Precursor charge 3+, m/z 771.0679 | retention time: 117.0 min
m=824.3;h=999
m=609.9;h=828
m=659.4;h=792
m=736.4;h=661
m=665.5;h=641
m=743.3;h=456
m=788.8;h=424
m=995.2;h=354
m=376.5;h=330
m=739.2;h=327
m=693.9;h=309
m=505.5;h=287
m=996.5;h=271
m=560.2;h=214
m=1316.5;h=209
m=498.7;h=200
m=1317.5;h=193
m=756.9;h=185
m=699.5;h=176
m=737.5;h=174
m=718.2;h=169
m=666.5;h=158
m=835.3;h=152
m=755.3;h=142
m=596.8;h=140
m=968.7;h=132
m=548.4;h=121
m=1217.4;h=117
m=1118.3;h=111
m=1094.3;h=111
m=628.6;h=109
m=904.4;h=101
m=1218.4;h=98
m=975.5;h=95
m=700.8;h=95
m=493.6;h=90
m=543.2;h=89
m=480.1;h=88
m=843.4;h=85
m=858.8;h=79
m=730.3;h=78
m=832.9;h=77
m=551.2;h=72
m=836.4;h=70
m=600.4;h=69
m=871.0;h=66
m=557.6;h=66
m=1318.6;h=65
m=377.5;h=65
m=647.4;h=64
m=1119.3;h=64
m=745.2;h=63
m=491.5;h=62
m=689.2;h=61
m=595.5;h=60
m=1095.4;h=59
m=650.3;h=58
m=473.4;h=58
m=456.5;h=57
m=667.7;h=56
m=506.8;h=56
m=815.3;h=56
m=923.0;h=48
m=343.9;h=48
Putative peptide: [+229.1629]-ILTAAGSC[+57.0215]DVVC[+57.0215]VAC[+57.0215]EK[+229.1629] (secure, 99%)
Chemical formula: C91[13C]8H169N23[15N]2O31S3; Error: +1.3 ppm; Matched intensity: 52%; Cleavages seen: 12 of 16; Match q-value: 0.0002; Protein: Protein HIRA (HIRA, P54198); Location: 738-754; Species: Homo sapiens; Order taken from the database: I1-L2, G6-S7, C8-D9
Fragment matches: {"376.5": "y_1", "377.5": "y_1 M+1", "456.5": "b_2", "493.6": "b_8-H2O²⁺", "505.5": "y_2", "557.6": "b_3", "560.2": "b_9²⁺", "628.6": "b_4", "647.4": "y_3-H2O", "665.5": "y_3", "666.5": "y_3 M+1", "699.5": "b_5", "736.4": "y_4", "737.5": "y_4 M+1", "739.2": "b_12²⁺", "788.8": "b_13²⁺", "824.3": "b_14²⁺", "835.3": "y_5", "836.4": "y_5 M+1", "843.4": "b_7", "904.4": "b_15²⁺", "968.7": "b_16²⁺", "995.2": "y_6", "1316.5": "b_11", "1317.5": "b_11 M+1"}

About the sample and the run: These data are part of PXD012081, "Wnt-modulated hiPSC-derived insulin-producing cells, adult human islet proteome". Source organism: Homo sapiens. Sample details: run type: fraction series; material: hiPSC-derived pancreatic endocrine cells and adult pancreatic islets (mixed in TMT pool); extract: basic pH reversed-phase peptide fraction. The enzyme used for digestion was trypsin. Spectra were recorded on Orbitrap Fusion using CID fragmentation. Low-resolution MS/MS; allow 0.5 m/z on fragment masses.